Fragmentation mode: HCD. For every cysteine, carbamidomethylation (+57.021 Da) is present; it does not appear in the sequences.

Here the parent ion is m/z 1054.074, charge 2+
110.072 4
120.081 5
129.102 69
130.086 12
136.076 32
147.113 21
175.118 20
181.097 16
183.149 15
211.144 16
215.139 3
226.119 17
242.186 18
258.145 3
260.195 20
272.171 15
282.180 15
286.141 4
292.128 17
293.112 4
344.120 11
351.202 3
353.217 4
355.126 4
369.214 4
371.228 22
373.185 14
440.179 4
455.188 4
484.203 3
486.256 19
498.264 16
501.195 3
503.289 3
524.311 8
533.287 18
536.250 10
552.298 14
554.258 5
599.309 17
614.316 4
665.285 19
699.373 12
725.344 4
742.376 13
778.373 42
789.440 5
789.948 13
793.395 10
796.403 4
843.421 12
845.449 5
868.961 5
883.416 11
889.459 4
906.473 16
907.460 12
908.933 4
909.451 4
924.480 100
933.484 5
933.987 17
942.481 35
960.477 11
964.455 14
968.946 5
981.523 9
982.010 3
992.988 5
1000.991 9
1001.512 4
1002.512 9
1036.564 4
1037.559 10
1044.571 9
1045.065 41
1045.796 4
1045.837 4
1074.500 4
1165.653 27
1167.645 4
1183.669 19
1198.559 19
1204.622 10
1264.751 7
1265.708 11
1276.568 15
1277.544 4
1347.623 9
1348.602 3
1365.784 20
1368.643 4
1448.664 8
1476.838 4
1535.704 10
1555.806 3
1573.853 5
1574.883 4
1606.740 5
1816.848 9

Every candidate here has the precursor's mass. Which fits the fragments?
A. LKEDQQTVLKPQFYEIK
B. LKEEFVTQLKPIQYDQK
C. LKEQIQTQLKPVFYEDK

Best fit: A
Totals of matched b and y ions: 18 for A, 5 for B and 5 for C.

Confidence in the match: 99%
Peak labels:
immonium F 120.081
y(1)-H2O+ 129.102
y(1)-NH3+ 130.086
immonium Y 136.076
y(1)+ 147.113
internal-PQ 226.119
b(2)+ 242.186
internal-KE 258.145
y(2)+ 260.195
internal-YE 293.112
b(3)-H2O+ 353.217
b(3)+ 371.228
internal-PQF 373.185
internal-FYE 440.179
b(4)+ 486.256
internal-EDQQ 501.195
internal-PQFY 536.250
y(4)+ 552.298
b(5)+ 614.316
y(5)+ 699.373
b(6)-NH3+ 725.344
b(6)+ 742.376
internal-PQFYEI 778.373
b(7)+ 843.421
y(14)++ 868.961
y(7)-H2O+ 906.473
y(7)-NH3+ 907.460
y(7)+ 924.480
y(15)++ 933.484
b(8)+ 942.481
b(9)-H2O+ 1037.559
p-H2O++ 1045.065
y(9)+ 1165.653
b(10)+ 1183.669
y(10)+ 1264.751
y(11)+ 1365.784